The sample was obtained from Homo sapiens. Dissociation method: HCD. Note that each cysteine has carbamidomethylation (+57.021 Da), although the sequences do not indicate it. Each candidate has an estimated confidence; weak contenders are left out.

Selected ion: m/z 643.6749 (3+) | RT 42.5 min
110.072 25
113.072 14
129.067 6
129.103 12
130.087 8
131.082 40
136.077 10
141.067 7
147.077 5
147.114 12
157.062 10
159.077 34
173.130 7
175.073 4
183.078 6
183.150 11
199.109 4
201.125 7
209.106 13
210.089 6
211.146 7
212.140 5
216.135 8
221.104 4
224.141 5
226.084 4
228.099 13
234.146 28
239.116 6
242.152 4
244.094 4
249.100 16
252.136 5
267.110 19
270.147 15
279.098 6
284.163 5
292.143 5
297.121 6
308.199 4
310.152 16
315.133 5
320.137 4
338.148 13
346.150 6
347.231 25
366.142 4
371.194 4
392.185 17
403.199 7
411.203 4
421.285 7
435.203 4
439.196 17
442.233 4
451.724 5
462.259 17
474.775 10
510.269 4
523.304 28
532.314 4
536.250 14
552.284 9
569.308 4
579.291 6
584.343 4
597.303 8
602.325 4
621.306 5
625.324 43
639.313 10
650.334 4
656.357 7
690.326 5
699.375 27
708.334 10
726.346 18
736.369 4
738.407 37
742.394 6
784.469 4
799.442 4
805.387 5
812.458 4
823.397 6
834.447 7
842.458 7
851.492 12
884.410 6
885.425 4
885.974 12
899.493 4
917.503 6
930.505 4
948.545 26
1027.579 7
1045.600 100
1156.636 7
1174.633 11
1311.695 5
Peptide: ASSSLTAHEPPLLYDLSK
Posterior probability: 99%
Molecular formula: C86H137N21O29
Monoisotopic mass: 1927.9891 Da
Explained intensity: 74%
Backbone bonds with an ion: 14 of 17
Order not fixed by the main ion series: A1-S2, S4-L5, T6-A7
Explained peaks: 110.072 = H immonium | 129.103 = y1-H2O | 130.087 = y1-NH3 | 131.082 = a2 | 136.077 = Y immonium | 141.067 = b2-H2O | 147.077 = internal SS-CO | 147.114 = y1 | 157.062 = internal SS-H2O | 159.077 = b2 | 173.130 = internal SL-CO | 175.073 = internal SS | 183.150 = internal PL-CO | 201.125 = internal SL | 209.106 = internal AH | 211.146 = internal PL | 216.135 = y2-H2O | 228.099 = b3-H2O | 234.146 = y2 | 239.116 = internal HE-CO | 249.100 = internal HE-H2O | 267.110 = internal HE | 279.098 = internal YD | 292.143 = internal TAH-H2O | 308.199 = internal PPL | 310.152 = internal TAH | 315.133 = b4-H2O | 320.137 = internal AHE-H2O | 338.148 = internal AHE | 347.231 = y3 | 392.185 = internal LYD | 421.285 = internal PPLL | 435.203 = internal AHEP | 439.196 = internal TAHE | 462.259 = y4 | 474.775 = y8++ | 523.304 = y9++ | 602.325 = internal PLLYD | 625.324 = y5 | 656.357 = y11++ | 699.375 = internal PPLLYD | 738.407 = y6 | 742.394 = y13++ | 842.458 = y15++ | 851.492 = y7 | 884.410 = b9 | 885.974 = y16++ | 948.545 = y8 | 1027.579 = y9-H2O | 1045.600 = y9 | 1156.636 = y10-H2O | 1174.633 = y10 | 1311.695 = y11